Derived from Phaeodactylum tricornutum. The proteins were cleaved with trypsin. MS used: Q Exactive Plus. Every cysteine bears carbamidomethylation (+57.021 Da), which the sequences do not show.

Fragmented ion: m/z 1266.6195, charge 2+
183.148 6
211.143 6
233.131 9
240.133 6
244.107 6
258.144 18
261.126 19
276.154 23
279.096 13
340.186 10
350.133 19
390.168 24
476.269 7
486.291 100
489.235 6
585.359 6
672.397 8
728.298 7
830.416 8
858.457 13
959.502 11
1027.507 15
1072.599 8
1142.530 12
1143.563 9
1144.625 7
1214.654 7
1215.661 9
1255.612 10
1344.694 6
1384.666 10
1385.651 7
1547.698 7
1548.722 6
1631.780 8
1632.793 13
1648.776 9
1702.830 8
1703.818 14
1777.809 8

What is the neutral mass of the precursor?
M = (m/z − 1.00728) × 2 = 2531.224 Da.

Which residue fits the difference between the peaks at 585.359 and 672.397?
Gap 87.038: serine (S), residue mass 87.032.

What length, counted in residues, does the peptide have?
Residue count: 23.

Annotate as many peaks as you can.
ion	m/z
int(PI-CO)	183.148
int(PI)	211.143
a2	233.131
y2-H2O	258.144
b2	261.126
y2	276.154
int(PIE)	340.186
b3	390.168
y4	486.291
b4	489.235
y5	585.359
y6	672.397
b7	830.416
y8	858.457
y9	959.502
y10	1072.599
y12	1214.654
y12 iso1	1215.661
y15	1631.780
y15 iso1	1632.793
y16	1702.830
y16 iso1	1703.818

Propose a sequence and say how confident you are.
1) M(ox)LEVNNLACQEAALTGESVPIEK	0.99

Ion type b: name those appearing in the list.
b2, b3, b4 and b7.

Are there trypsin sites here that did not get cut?
No site was missed.

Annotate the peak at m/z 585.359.
m/z 585.359 is labelled y5, which refers to the last 5 residues (VPIEK), charge 1+.